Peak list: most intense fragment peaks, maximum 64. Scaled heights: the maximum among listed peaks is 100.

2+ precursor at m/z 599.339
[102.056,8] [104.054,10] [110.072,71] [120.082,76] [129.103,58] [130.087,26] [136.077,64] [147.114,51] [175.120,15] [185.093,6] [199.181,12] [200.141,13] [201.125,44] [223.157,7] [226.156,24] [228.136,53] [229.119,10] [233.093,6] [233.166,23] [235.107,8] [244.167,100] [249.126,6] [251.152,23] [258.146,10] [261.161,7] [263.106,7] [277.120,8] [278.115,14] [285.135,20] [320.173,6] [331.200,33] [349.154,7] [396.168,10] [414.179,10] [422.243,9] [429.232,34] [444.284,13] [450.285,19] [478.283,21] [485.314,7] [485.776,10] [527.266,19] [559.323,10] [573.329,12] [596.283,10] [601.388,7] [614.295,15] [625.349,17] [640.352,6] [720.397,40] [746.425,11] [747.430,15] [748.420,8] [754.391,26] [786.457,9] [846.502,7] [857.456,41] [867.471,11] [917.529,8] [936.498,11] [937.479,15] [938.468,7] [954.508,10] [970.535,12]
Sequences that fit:
1. GGILHFEISPK - 99%
Chemical formula: C56H88N14O15
Monoisotopic mass: 1196.6554 Da
Share of listed intensity explained: 73%
Neutral mass: 1196.663 Da
Stretches of unproven order: G1-I3
Identified fragments:
mz,ion
102.06,imm E
110.07,imm H
120.08,imm F
129.10,y1-H2O
130.09,y1-NH3
147.11,y1
185.09,internal SP
200.14,a3
201.13,internal IS
223.16,internal LH-CO
226.16,y2-H2O
228.14,b3
244.17,y2
249.13,internal FE-CO
251.15,internal LH
277.12,internal FE
285.14,internal HF
331.20,y3
396.17,internal HFE-H2O
414.18,internal HFE
429.23,y7++
444.28,y4
450.29,a5
478.28,b5
485.78,y8++
527.27,internal LHFE
573.33,y5
625.35,b6
720.40,y6
754.39,b7
857.46,y7
867.47,b8
936.50,b9-H2O
954.51,b9
970.54,y8

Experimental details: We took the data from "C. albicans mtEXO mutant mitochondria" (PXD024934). This one is from Candida albicans. Conditions of this sample: material: isolated mitochondria; extract: FASP trypsin digest. Digestion enzyme: trypsin. Fragment spectra were generated by HCD and measured on LTQ Orbitrap Elite.